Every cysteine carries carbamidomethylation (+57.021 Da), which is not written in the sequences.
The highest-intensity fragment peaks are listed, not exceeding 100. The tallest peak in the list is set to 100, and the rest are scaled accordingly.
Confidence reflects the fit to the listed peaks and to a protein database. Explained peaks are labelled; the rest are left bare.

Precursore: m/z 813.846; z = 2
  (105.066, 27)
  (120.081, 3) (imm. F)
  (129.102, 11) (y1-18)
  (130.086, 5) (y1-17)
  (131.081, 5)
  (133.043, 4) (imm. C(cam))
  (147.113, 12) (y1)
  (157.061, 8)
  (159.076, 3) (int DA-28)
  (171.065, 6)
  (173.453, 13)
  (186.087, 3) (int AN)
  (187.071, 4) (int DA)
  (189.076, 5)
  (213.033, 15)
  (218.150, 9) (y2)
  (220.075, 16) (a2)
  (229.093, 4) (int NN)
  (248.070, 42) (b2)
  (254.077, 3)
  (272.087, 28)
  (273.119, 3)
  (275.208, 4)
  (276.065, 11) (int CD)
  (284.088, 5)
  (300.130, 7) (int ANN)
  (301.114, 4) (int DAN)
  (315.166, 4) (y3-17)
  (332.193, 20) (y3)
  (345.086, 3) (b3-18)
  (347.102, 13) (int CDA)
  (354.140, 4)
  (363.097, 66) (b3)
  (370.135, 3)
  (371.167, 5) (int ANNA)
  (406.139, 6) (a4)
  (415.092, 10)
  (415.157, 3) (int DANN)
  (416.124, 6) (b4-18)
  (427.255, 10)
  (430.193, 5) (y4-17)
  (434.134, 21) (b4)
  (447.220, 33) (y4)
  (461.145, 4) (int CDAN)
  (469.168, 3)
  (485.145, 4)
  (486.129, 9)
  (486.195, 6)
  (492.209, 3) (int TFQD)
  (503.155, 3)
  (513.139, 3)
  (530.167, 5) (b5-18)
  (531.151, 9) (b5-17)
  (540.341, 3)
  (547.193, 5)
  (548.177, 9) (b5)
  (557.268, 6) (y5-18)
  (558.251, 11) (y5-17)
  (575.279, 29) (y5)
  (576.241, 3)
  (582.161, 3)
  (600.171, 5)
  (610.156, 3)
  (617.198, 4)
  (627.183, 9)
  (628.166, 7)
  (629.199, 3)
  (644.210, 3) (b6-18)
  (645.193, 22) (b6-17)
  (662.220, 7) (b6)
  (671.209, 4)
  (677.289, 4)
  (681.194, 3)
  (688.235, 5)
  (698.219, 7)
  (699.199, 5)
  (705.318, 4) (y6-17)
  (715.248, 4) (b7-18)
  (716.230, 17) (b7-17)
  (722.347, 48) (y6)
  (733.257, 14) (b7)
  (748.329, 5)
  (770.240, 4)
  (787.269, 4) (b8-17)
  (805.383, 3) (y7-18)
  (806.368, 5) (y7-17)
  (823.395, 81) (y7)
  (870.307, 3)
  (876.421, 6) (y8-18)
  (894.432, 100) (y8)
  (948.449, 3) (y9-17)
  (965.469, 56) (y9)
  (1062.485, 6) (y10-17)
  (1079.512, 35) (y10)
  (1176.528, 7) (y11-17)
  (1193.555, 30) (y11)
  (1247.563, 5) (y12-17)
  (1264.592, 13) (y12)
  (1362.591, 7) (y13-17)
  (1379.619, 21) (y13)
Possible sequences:
* SCDANNAATFQDNAK (confident)
Explained intensity: 78%
Order not fixed by the main ion series: S1-C2

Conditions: The study's record names Sulfurospirillum multivorans and Sulfurospirillum cavolei NBRC 109482. Experimental condition: material: cells; extract: crude extract, short SDS gel cleanup. Digestion protease: trypsin. Instrument: Orbitrap Fusion (fragmentation by HCD).